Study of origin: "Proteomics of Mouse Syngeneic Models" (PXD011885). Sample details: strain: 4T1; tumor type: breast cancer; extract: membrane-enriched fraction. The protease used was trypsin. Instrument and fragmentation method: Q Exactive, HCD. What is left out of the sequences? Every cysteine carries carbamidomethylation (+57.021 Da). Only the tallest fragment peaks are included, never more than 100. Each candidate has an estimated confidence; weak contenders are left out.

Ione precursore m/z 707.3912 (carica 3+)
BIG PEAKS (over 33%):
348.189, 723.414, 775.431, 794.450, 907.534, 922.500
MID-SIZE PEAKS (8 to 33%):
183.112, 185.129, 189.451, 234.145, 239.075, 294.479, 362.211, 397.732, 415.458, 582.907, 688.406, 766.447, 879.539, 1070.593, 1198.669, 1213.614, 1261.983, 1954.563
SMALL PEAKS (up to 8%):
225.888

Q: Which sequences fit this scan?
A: RPIVEQALYQFSNLLNSK (99%)

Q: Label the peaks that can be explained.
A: 794.45 b7, 907.53 b8, 922.50 y8, 348.19 y3, 723.41 b6, 775.43 y7, 1070.59 b9, 879.54 a8, 1198.67 b10, 1213.61 y10, 397.73 b7(2+), 362.21 b6(2+), 688.41 y6, 234.15 y2, 185.13 internal AL